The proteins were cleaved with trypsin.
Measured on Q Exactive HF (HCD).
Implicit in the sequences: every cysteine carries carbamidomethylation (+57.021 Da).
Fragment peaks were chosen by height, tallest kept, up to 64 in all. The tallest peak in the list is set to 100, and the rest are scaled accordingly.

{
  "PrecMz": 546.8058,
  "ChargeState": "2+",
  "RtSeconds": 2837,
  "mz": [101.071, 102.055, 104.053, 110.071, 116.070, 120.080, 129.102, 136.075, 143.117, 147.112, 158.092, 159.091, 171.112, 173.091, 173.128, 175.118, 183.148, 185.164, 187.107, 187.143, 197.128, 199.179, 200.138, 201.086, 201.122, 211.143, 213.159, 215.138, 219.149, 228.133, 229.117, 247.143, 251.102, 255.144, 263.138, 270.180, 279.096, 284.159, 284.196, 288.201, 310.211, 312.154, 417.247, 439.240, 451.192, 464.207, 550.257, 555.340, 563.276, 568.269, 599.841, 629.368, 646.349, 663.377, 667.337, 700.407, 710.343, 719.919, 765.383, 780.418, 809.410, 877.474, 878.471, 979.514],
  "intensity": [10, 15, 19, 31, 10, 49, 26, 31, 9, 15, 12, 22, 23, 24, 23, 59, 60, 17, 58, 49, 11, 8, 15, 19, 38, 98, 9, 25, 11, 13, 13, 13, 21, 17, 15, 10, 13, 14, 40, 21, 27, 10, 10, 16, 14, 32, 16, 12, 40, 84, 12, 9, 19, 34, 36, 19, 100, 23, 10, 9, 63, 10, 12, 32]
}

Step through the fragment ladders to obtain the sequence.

For precursor m/z 546.8058 and charge 2+: neutral mass 1091.597 Da.

y ions: C-terminus first, starting mass water plus a proton (19.018):
y1 175.118: +156.100 = R
y 464.207: +289.089 = tentatively C(+57.02) + E, order unknown
y 563.276: +99.069 = V
y 710.343: +147.067 = F
y 809.410: +99.067 = V
y 979.514: +170.104 = tentatively A + V, or G + L/I, order unknown
Last y -> MH+ (whole peptide): 113.09 = L/I

The b series goes from the N-terminus, and its starting value is a proton (1.007):
b2 171.112: +170.105 = tentatively A + V, or G + L/I, order unknown
b3 284.196: +113.084 = L/I

Given the precursor mass, the b ion at 171.112 and the y ion at 979.514 break bonds that are 57.01 apart: G

Reading, N- to C-terminus: LGLVFV[289.089 Da]R (unresolved stretches are given as masses). Leu and Ile weigh the same, so both are written L.

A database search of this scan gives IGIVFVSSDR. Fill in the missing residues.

- SSD: calculated 289.091, observed 289.089
Peptide mass: 1091.598 Da (calculated).

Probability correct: 99%
Assignments: 120.080 immonium F, 143.117 a2, 158.092 y1-NH3, 171.112 b2, 175.118 y1, 270.180 int(GIV), 284.196 b3, 417.247 int(GIVF), 464.207 y4, 563.276 y5, 710.343 y6, 809.410 y7, 979.514 y9